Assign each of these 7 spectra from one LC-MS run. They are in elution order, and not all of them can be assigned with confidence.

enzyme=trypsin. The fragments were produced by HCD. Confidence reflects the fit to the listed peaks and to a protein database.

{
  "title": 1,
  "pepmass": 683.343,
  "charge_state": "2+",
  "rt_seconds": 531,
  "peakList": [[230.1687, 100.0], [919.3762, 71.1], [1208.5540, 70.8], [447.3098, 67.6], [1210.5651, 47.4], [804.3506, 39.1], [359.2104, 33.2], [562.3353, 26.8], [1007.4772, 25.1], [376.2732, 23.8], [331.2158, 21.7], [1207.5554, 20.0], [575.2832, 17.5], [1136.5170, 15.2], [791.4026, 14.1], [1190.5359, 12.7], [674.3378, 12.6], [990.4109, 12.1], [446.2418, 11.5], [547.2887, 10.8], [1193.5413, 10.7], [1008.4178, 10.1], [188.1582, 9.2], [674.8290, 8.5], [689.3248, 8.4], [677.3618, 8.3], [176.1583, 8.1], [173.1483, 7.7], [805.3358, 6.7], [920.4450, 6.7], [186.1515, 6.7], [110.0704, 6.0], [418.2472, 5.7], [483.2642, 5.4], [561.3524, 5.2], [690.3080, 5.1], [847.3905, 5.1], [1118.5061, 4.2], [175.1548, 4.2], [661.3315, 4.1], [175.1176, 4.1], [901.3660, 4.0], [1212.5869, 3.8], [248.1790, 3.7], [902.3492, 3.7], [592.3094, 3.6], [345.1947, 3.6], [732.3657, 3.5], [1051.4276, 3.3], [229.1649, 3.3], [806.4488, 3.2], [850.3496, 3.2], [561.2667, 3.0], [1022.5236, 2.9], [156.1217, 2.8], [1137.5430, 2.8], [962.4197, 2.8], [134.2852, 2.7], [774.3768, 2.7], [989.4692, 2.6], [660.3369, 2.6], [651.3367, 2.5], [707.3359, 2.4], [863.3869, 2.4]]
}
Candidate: (+229.16)-ESENDN(+0.98)AK(+229.16) [99%]
PTMs: a TMT 6/10/11-plex tag on the N-terminus, deamidation on N6 and a TMT 6/10/11-plex tag on K8; Neutral mass: 1364.671 Da; Stretches of unproven order: none
Matched peaks: 376.2732 = y1 | 447.3098 = y2 | 562.3353 = y3 | 677.3618 = y4 | 791.4026 = y5 | 920.4450 = y6 | 1007.4772 = y7 | 359.2104 = b1 | 446.2418 = b2 | 575.2832 = b3 | 689.3248 = b4 | 804.3506 = b5 | 919.3762 = b6 | 990.4109 = b7 | 660.3369 = y4-NH3 | 774.3768 = y5-NH3 | 989.4692 = y7-H2O | 901.3660 = b6-H2O | 902.3492 = b6-NH3 | 331.2158 = a1 | 418.2472 = a2 | 547.2887 = a3 | 661.3315 = a4 | 962.4197 = a7 | 674.3378 = p-H2O 2+ | 674.8290 = p-NH3 2+ | 230.1687 = cleaved tag

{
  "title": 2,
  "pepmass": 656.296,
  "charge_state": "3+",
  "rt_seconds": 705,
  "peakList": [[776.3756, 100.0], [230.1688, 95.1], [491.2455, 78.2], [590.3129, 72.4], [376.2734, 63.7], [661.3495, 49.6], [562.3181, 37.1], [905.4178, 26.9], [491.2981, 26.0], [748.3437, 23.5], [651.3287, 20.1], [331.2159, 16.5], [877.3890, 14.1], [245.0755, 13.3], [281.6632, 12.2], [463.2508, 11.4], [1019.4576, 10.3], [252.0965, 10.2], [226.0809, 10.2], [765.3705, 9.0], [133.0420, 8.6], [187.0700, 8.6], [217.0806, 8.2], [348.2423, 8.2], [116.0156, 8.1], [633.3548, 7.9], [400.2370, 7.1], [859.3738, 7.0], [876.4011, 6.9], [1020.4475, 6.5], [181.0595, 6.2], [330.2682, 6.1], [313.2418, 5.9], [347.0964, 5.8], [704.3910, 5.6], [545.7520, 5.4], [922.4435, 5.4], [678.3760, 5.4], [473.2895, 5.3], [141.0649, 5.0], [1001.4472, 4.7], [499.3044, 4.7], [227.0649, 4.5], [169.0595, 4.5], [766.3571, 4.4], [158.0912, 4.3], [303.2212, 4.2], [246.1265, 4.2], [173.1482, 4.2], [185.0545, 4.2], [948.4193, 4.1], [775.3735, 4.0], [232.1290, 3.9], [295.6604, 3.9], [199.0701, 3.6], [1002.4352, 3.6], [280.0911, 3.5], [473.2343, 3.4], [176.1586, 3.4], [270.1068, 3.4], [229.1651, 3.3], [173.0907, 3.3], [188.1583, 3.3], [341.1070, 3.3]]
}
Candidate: (+229.16)-TC(+57.02)VADENAEN(-17.03)C(+57.02)DK(+229.16) [70%] or something else [30%]
Neutral mass: 1965.866 Da
Matched peaks: 376.2734 = y1 | 491.2981 = y2 | 651.3287 = y3 | 748.3437 = y4 | 877.3890 = y5 | 948.4193 = y6 | 331.2159 = b1 | 491.2455 = b2 | 590.3129 = b3 | 661.3495 = b4 | 776.3756 = b5 | 905.4178 = b6 | 1019.4576 = b7 | 473.2895 = y2-H2O | 859.3738 = y5-H2O | 473.2343 = b2-H2O | 1001.4472 = b7-H2O | 1002.4352 = b7-NH3 | 303.2212 = a1 | 463.2508 = a2 | 562.3181 = a3 | 633.3548 = a4 | 187.0700 = int. AD | 199.0701 = int. EN(-17.03)-CO | 217.0806 = int. DE-CO | 227.0649 = int. EN(-17.03) | 245.0755 = int. DE | 133.0420 = imm(C(cam)) | 230.1688 = cleaved tag

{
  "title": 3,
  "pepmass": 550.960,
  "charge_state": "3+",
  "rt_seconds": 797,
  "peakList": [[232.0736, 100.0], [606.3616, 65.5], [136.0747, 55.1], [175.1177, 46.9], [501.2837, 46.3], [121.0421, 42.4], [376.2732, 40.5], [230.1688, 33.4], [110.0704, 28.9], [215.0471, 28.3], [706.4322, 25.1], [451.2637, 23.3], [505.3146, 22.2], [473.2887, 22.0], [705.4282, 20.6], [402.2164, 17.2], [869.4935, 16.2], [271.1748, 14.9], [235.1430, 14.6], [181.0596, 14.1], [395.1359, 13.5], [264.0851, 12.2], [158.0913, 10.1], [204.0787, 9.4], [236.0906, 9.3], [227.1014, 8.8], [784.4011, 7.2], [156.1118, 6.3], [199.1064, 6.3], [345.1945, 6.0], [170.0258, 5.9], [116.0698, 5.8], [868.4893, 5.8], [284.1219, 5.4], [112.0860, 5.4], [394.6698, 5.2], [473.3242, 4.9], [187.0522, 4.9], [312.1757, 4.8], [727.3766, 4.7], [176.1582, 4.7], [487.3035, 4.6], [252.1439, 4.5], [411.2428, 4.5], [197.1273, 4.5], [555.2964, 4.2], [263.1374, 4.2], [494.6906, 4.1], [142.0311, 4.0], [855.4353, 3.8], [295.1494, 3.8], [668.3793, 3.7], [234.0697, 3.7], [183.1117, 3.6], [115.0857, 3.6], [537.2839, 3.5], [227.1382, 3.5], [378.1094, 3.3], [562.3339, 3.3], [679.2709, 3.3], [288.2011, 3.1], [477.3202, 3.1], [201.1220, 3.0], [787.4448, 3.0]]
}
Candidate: unassigned
Neutral mass: 1649.858 Da

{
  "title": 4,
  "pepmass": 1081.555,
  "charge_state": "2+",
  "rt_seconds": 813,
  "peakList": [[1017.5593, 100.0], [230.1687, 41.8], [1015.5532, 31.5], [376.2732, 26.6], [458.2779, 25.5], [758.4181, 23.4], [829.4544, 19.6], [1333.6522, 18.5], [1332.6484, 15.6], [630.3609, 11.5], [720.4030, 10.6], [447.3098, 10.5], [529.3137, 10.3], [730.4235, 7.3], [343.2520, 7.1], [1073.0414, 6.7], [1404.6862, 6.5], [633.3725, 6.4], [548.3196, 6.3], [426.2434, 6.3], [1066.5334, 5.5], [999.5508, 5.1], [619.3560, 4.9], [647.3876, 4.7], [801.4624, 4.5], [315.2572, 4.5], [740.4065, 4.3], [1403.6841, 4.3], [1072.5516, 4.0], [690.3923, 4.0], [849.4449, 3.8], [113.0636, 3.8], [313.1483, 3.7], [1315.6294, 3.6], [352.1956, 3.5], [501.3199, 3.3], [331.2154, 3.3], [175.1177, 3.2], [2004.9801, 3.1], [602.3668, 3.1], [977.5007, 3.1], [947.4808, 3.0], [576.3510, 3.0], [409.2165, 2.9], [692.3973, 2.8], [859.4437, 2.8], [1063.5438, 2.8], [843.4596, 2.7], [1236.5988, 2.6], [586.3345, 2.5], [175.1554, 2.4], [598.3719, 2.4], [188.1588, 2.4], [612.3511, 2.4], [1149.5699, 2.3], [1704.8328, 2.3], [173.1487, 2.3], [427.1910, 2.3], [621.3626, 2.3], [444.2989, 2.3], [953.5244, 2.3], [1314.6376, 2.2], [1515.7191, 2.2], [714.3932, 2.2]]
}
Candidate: (+229.16)-LDATQAPSGNQESGEAK(+229.16) at M+1 [99%]
PTMs: a TMT 6/10/11-plex tag on the N-terminus and a TMT 6/10/11-plex tag on K17; Neutral mass: 2161.095 Da (M+1 peak); Stretches of unproven order: P7-N10
Matched peaks: 376.2732 = y1 | 447.3098 = y2 | 576.3510 = y3 | 633.3725 = y4 | 720.4030 = y5 | 849.4449 = y6 | 977.5007 = y7 | 1332.6484 = y11 | 1403.6841 = y12 | 343.2520 = b1 | 458.2779 = b2 | 529.3137 = b3 | 630.3609 = b4 | 758.4181 = b5 | 829.4544 = b6 | 1314.6376 = y11-H2O | 1315.6294 = y11-NH3 | 612.3511 = b4-H2O | 740.4065 = b5-H2O | 315.2572 = a1 | 501.3199 = a3 | 602.3668 = a4 | 730.4235 = a5 | 801.4624 = a6 | 313.1483 = int. APSG | 230.1687 = cleaved tag | 1333.6522 = y11 isotope | 1404.6862 = y12 isotope

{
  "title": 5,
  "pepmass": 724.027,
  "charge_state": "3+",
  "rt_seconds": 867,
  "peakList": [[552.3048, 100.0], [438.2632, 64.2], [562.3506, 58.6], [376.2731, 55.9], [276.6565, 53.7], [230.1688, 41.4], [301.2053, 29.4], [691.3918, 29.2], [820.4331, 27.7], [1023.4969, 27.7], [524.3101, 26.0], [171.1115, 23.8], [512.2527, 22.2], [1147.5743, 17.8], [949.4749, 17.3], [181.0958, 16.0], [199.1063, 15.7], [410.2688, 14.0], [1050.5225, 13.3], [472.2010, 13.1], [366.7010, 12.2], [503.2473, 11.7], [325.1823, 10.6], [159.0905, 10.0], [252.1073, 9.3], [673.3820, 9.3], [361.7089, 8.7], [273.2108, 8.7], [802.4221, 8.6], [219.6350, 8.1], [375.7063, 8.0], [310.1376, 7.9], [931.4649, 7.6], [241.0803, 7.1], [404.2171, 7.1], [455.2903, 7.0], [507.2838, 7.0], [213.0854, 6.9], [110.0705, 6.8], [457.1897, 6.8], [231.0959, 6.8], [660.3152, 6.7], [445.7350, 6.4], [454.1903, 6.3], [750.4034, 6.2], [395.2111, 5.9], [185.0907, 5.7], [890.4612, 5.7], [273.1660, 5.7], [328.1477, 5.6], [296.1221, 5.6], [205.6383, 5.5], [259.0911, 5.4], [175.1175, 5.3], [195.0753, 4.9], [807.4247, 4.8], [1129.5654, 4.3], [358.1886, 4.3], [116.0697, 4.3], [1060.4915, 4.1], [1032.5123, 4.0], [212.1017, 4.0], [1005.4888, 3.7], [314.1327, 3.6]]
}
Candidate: (+229.16)-AHNPTGTDPTEEEWK(+229.16) [99%]
PTMs: a TMT 6/10/11-plex tag on the N-terminus and a TMT 6/10/11-plex tag on K15; Neutral mass: 2169.059 Da; Stretches of unproven order: T7-D8
Matched peaks: 376.2731 = y1 | 562.3506 = y2 | 691.3918 = y3 | 820.4331 = y4 | 949.4749 = y5 | 1050.5225 = y6 | 1147.5743 = y7 | 301.2053 = b1 | 438.2632 = b2 | 219.6350 = b2 2+ | 552.3048 = b3 | 276.6565 = b3 2+ | 325.1823 = b4 2+ | 750.4034 = b5 | 375.7063 = b5 2+ | 807.4247 = b6 | 404.2171 = b6 2+ | 1023.4969 = b8 | 512.2527 = b8 2+ | 273.1660 = y2-NH3 2+ | 673.3820 = y3-H2O | 802.4221 = y4-H2O | 931.4649 = y5-H2O | 1032.5123 = y6-H2O | 1129.5654 = y7-H2O | 366.7010 = b5-H2O 2+ | 395.2111 = b6-H2O 2+ | 890.4612 = b7-H2O | 445.7350 = b7-H2O 2+ | 1005.4888 = b8-H2O | 503.2473 = b8-H2O 2+ | 273.2108 = a1 | 410.2688 = a2 | 524.3101 = a3 | 171.1115 = int. PT-CO | 181.0958 = int. PT-H2O | 185.0907 = int. DP-CO | 199.1063 = int. PT | 212.1017 = int. NP | 213.0854 = int. DP | 231.0959 = int. TE | 241.0803 = int. EE-H2O | 252.1073 = int. HN | 259.0911 = int. EE | 296.1221 = int. TDP-H2O | 310.1376 = int. PTE-H2O | 314.1327 = int. TDP | 328.1477 = int. PTE | 457.1897 = int. PTEE | 472.2010 = int. PTGTD | 110.0705 = imm(H) | 159.0905 = imm(W) | 230.1688 = cleaved tag

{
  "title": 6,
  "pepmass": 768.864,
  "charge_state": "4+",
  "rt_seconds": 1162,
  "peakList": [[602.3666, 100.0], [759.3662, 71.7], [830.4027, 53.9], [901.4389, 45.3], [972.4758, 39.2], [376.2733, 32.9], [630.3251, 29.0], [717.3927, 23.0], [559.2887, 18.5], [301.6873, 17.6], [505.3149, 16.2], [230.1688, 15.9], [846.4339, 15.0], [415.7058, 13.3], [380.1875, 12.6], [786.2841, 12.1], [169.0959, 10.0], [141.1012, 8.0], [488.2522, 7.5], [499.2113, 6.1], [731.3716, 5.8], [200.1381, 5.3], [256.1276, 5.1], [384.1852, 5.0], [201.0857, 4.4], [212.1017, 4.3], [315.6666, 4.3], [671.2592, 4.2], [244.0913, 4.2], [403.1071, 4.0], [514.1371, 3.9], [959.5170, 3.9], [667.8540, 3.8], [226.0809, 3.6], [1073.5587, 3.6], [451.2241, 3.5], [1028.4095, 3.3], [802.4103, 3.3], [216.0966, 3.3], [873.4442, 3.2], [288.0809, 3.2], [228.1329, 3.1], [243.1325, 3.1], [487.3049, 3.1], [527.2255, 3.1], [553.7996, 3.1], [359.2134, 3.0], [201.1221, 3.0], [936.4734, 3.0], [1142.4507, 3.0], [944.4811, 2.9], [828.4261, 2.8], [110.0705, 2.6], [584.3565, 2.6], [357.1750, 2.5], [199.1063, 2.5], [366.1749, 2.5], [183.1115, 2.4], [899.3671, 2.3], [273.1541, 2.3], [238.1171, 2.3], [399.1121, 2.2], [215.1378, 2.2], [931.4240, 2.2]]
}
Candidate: (+229.16)-EEAAEAAAPASQN(+0.98)GDDLENLEDPEK(+229.16) [85%] or something else [15%]
PTMs: a TMT 6/10/11-plex tag on the N-terminus, deamidation on N13 and a TMT 6/10/11-plex tag on K25; Neutral mass: 3071.427 Da; Stretches of unproven order: P9-E18
Matched peaks: 376.2733 = y1 | 505.3149 = y2 | 602.3666 = y3 | 301.6873 = y3 2+ | 717.3927 = y4 | 846.4339 = y5 | 959.5170 = y6 | 1073.5587 = y7 | 359.2134 = b1 | 488.2522 = b2 | 559.2887 = b3 | 630.3251 = b4 | 759.3662 = b5 | 830.4027 = b6 | 901.4389 = b7 | 972.4758 = b8 | 487.3049 = y2-H2O | 584.3565 = y3-H2O | 828.4261 = y5-H2O | 731.3716 = a5 | 802.4103 = a6 | 873.4442 = a7 | 944.4811 = a8 | 141.1012 = int. AP-CO | 169.0959 = int. AP | 200.1381 = int. NL-CO | 201.0857 = int. EA | 215.1378 = int. LE-CO | 216.0966 = int. SQ | 228.1329 = int. NL | 238.1171 = int. PAS-H2O | 243.1325 = int. LE | 244.0913 = int. QN(+0.98) | 256.1276 = int. PAS | 288.0809 = int. N(+0.98)GD | 357.1750 = int. LEN | 384.1852 = int. PASQ | 403.1071 = int. N(+0.98)GDD | 499.2113 = int. PASQN(+0.98) | 230.1688 = cleaved tag

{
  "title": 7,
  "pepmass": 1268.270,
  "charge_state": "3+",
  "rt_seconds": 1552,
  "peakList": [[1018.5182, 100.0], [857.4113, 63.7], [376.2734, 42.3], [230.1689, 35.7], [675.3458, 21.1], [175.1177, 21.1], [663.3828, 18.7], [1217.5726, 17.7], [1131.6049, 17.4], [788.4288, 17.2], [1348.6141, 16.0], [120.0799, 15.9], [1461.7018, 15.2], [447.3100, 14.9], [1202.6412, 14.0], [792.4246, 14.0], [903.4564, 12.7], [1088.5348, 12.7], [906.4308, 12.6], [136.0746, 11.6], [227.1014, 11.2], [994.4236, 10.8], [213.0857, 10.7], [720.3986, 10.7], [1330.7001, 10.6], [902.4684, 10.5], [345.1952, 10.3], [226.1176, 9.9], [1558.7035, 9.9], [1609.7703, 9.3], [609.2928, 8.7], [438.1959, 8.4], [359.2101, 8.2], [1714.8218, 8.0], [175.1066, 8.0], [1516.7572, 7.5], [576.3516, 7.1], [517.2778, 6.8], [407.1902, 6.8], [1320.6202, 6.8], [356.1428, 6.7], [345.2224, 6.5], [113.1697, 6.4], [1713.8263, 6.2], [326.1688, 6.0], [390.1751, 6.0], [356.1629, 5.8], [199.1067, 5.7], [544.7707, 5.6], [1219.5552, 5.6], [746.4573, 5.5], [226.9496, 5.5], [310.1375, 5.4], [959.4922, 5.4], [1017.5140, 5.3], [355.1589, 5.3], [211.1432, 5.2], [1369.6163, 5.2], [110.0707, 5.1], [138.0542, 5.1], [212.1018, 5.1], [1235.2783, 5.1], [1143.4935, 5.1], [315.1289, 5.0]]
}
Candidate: (+229.16)-ESAGTLNGEEM(+15.99)LFQTESSQGEGAALPEESEAK(+229.16) at M+2 [98%]
PTMs: a TMT 6/10/11-plex tag on the N-terminus, oxidation on M11 and a TMT 6/10/11-plex tag on K32; Neutral mass: 3801.788 Da (M+2 peak); Stretches of unproven order: S2-A3, G4-T5, M11-Q19, G20-E21, G22-A23, P26-E27
Matched peaks: 376.2734 = y1 | 447.3100 = y2 | 576.3516 = y3 | 663.3828 = y4 | 792.4246 = y5 | 1018.5182 = y7 | 1131.6049 = y8 | 1202.6412 = y9 | 1330.7001 = y11 | 1516.7572 = y13 | 359.2101 = b1 | 517.2778 = b3 | 675.3458 = b5 | 788.4288 = b6 | 902.4684 = b7 | 959.4922 = b8 | 1088.5348 = b9 | 1217.5726 = b10 | 903.4564 = y6-H2O | 1713.8263 = y15-H2O | 1714.8218 = y15-NH3 | 1348.6141 = y23-NH3 2+ | 199.1067 = int. PE-CO | 211.1432 = int. LP | 227.1014 = int. PE | 315.1289 = int. QGE | 356.1428 = int. PEE | 120.0799 = imm(F) | 230.1689 = cleaved tag